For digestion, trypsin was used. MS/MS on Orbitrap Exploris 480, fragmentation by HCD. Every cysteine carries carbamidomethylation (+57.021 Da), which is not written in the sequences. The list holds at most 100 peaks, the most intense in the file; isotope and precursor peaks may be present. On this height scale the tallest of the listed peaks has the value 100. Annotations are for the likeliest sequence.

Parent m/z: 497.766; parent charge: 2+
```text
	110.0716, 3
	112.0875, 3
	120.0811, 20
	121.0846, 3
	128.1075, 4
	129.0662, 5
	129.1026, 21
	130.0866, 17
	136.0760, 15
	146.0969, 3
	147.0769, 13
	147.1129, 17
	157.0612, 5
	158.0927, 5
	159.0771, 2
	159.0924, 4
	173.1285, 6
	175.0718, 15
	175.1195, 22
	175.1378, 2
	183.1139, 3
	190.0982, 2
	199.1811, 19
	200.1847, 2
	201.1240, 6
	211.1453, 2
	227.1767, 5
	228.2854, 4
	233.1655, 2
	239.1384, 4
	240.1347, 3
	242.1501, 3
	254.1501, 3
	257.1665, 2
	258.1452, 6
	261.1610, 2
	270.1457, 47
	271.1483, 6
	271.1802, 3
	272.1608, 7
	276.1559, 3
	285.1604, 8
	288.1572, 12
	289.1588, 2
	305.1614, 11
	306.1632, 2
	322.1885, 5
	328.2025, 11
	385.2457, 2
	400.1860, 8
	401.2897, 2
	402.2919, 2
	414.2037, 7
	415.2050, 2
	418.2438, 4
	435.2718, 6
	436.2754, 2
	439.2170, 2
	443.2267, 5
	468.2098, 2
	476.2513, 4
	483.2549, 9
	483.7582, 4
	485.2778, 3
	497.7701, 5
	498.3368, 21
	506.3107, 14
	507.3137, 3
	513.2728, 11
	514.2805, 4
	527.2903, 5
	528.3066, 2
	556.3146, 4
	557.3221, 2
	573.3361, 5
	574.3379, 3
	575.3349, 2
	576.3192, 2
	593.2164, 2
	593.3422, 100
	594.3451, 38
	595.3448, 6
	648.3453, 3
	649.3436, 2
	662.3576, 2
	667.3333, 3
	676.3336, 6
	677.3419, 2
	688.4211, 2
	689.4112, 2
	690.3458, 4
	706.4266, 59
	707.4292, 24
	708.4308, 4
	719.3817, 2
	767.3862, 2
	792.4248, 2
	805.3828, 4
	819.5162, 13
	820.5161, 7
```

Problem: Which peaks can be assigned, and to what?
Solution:
| m/z | ion |
|---|---|
| 129.1026 | y_1-18 |
| 130.0866 | y_1-17 |
| 136.0760 | Y immonium |
| 147.1129 | y_1 |
| 258.1452 | y_2-18 |
| 270.1457 | b_5-17^2 |
| 276.1559 | y_2 |
| 328.2025 | b_3 |
| 439.2170 | y_3 |
| 443.2267 | b_4 |
| 497.7701 | precursor^2 |
| 556.3146 | b_5 |
| 557.3221 | b_5 iso1 |
| 667.3333 | y_5 |
| 719.3817 | b_6 |

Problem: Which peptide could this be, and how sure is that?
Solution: QAKDLYEK (0.99)
Probably co-isolated: SSLISALFR, 2+, precursor 497.29. Ions: b_2 175.0718, y_1 175.1195, b_3 288.1572, y_2 322.1885, y_3 435.2718, y_4 506.3107, y_5 593.3422, y_6 706.4266, y_7 819.5162